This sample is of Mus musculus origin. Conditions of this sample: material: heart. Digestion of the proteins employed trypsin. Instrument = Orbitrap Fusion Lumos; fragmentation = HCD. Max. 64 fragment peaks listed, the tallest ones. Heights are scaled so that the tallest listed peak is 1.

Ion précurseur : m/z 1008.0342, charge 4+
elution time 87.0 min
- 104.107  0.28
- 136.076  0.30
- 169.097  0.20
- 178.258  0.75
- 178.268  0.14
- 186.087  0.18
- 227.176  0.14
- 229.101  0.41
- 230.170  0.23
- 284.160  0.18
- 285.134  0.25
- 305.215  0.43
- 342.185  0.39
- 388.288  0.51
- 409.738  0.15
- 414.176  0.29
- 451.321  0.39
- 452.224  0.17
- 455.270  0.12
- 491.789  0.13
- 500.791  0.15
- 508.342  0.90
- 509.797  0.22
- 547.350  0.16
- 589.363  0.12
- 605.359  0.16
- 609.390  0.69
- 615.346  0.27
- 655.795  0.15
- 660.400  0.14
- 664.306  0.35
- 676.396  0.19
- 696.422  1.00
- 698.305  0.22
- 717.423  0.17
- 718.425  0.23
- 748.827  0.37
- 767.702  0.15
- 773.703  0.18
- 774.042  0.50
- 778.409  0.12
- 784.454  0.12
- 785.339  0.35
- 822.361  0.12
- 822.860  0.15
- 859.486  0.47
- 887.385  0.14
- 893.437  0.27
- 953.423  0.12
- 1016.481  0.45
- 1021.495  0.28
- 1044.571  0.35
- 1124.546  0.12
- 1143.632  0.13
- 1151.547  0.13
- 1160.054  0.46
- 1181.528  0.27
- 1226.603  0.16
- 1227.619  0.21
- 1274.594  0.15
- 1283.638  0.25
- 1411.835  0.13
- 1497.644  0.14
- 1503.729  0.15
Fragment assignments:
- 136.076: Y immonium
- 169.097: int PA
- 186.087: int GQ
- 227.176: int IL
- 229.101: int PM
- 285.134: b2
- 305.215: cleaved tag
- 342.185: int PMI
- 414.176: b3
- 451.321: y1
- 455.270: int PMIL
- 508.342: y2
- 547.350: int NK(+304.21)
- 609.390: y3
- 655.795: b11^2
- 676.396: y10-18^2
- 696.422: y4
- 698.305: b5
- 748.827: b13^2
- 773.703: b17^3
- 785.339: b6
- 822.361: b14^2
- 822.860: b14^2 13C
- 859.486: y5
- 953.423: b8
- 1044.571: y7
- 1143.632: y8
- 1151.547: b17-17^2
- 1160.054: b17^2
Proposed peptide: FHEFHSPALEDADFENK(+304.21)PMILLVGQYSTGK(+304.21)
Reliability: 0.90
Mods: a TMTpro tag on K17 and a TMTpro tag on K30
Theoretical neutral mass: 4028.0639 Da
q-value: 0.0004
Protein: EH domain-containing protein 4 (Ehd4, Q9EQP2)
Protein positions: 45-74
Protein's organism: Mus musculus
Observed mass: 4028.108 Da
Order taken from the database: F1-H2, F4-H5, P7-A8, L9-D11, A12-D13, E15-K17, P18-L22, G24-Q25